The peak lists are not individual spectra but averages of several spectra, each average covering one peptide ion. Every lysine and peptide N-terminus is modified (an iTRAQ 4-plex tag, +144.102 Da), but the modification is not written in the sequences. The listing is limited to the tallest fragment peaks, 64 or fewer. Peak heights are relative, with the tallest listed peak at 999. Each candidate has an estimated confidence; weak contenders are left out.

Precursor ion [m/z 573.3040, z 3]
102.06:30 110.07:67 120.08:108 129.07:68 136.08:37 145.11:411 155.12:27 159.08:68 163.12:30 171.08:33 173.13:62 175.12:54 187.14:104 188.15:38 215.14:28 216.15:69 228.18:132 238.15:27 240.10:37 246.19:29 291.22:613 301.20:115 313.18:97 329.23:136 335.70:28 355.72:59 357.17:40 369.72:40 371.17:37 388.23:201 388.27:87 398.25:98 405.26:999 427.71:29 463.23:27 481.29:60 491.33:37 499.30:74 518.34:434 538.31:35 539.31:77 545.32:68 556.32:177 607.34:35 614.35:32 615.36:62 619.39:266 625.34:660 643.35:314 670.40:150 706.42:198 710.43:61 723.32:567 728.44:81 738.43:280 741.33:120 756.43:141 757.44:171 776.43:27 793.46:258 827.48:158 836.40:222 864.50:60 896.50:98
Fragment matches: [(145.11, "intact tag"), (159.08, "internal TG"), (187.14, "internal TI-CO"), (188.15, "a1"), (215.14, "internal TI"), (216.15, "b1"), (291.22, "y1"), (329.23, "b2"), (388.23, "y2-NH3"), (398.25, "b3-H3PO4"), (405.26, "y2"), (499.30, "b4-H3PO4"), (518.34, "y3"), (556.32, "b5-H3PO4"), (619.39, "y4"), (643.35, "b6-H3PO4"), (706.42, "y5"), (723.32, "b6-H2O"), (741.33, "b6"), (756.43, "b7-H3PO4"), (776.43, "y6-NH3"), (793.46, "y6"), (827.48, "b8-H3PO4"), (836.40, "b7-H2O"), (864.50, "y7")]
Candidates: {"AIS[Phospho]TGSLASSTINK": "favoured, 80%", "AIST[Phospho]GSLASSTINK": "outside chance, 20%"}
The fragments leave the site open.
Source protein: Tyrosine-protein phosphatase non-receptor type 13 (Ptpn13, Q64512)
Residues: 899-912
Species: Mus musculus

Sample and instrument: The biological source of the sample is Mus musculus. The experiment used HCD for fragmentation.